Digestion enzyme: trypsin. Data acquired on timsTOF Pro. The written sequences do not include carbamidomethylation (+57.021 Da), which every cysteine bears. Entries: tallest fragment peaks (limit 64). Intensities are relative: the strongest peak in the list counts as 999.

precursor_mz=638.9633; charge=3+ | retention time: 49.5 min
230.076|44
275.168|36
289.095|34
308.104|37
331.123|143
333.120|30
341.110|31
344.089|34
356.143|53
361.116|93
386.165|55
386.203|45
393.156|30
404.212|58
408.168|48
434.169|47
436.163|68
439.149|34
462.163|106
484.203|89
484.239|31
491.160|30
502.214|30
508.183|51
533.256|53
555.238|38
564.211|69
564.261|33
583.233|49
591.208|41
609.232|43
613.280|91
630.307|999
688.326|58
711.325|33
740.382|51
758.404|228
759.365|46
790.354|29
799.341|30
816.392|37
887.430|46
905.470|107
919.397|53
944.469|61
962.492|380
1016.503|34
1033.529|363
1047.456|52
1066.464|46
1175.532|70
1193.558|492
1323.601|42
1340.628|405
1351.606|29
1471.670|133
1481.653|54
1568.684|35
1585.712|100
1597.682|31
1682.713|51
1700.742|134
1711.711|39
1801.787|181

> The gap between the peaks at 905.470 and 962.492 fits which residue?
The separation is 57.022, consistent with glycine (G) at residue mass 57.021.

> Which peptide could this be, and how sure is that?
ITDNMFCAGFKPEEQK
Reliability: 0.99

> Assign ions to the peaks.
int(DN) 230.076, y2 275.168, int(CAG) 289.095, int(FC) 308.104, int(TDN) 331.123, int(PEE) 356.143, int(DNM) 361.116, y3-H2O 386.203, int(NMF) 393.156, y3 404.212, int(FCAG) 436.163, int(MFC) 439.149, int(TDNM) 462.163, int(PEEQ) 484.203, int(KPEE) 484.239, int(DNMF) 508.183, y4 533.256, y5-NH3 613.280, y5 630.307, y6 758.404, y7 905.470, y8 962.492, y9-NH3 1016.503, y9 1033.529, y10 1193.558, y11-NH3 1323.601, y11 1340.628, y12 1471.670, y13-NH3 1568.684, y13 1585.712, y14-H2O 1682.713, y14 1700.742, y15 1801.787

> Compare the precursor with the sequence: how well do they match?
Taking 638.9623 as the calculated m/z, the error equals +1.5 ppm.